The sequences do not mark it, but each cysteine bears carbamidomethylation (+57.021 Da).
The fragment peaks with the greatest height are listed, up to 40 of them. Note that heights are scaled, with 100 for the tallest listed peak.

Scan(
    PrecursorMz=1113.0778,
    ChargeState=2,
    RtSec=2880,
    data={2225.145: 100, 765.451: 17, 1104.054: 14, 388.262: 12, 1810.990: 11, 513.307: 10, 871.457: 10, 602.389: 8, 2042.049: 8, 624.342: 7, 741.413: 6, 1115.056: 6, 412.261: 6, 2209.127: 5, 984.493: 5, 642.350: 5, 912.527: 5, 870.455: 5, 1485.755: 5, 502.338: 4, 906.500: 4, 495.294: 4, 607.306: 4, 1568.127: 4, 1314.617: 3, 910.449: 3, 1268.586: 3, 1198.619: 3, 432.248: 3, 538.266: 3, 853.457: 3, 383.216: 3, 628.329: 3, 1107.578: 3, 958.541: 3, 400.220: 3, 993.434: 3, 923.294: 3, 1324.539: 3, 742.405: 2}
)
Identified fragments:
388.262,y3
412.261,b4
495.294,b5-H2O
513.307,b5
602.389,y5
624.342,b6-H2O
642.350,b6
741.413,b7
765.451,y6
870.455,b8
912.527,y7
984.493,b9
1104.054,parent-H2O++
2225.145,parent
Call: AINLTEVENNNTFYTLQLK (confidence 0.99)
PTMs: none
Calculated monoisotopic mass: 2224.1376 Da
Error: +1.6 ppm
Bond coverage: 10 of 18
Source protein: Protein nucleotidyltransferase YdiU (ydiU, A5FG48)
Organism: Flavobacterium johnsoniae
Measured neutral mass: 2224.141 Da

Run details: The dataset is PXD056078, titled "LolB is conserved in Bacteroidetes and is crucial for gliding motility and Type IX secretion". The analysed material came from Flavobacterium johnsoniae. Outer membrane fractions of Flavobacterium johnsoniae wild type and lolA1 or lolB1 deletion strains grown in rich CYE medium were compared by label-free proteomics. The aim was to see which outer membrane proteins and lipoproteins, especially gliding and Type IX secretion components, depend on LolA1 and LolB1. Proteolysis was carried out with trypsin. Acquired on timsTOF Pro.